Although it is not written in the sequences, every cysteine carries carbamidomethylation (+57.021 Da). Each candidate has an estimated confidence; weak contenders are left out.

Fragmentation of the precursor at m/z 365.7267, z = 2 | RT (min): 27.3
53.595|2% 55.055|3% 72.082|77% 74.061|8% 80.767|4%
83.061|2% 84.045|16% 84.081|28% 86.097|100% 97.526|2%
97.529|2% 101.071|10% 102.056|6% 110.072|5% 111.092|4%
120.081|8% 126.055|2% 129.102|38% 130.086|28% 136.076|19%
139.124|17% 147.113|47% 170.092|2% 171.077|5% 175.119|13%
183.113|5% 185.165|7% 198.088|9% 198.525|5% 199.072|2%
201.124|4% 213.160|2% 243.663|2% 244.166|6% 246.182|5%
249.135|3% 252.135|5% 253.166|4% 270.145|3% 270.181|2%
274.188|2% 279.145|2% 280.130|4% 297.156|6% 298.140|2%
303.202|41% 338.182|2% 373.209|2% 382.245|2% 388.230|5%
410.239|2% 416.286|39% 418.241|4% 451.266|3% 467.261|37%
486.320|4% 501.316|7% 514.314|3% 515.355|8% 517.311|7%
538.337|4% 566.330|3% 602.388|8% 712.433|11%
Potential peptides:
1) QSVLGVK (confidence 99%)
PTMs: none; Elemental formula: C32H59N9O10; Calculated mass: 729.4385 Da; Cleavages seen: 6 of 6; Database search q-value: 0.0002; Taxon: Schistosoma mansoni; Measured neutral mass: 729.439 Da; Stretches of unproven order: none
Fragment annotation: 72.082: immonium V, 84.045: immonium Q-NH3, 84.081: immonium K-NH3, 86.097: immonium L/I, 101.071: a1, 129.102: y1-H2O, 130.086: y1-NH3, 147.113: y1, 185.165: int VL-CO, 198.088: b2-H2O, 199.072: b2-NH3, 213.160: int VL, 246.182: y2, 270.181: int VLG, 297.156: b3-H2O, 298.140: b3-NH3, 303.202: y3, 410.239: b4-H2O, 416.286: y4, 467.261: b5-H2O, 515.355: y5, 566.330: b6-H2O, 602.388: y6

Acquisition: The sample was obtained from Schistosoma mansoni. Protein digestion was performed with trypsin.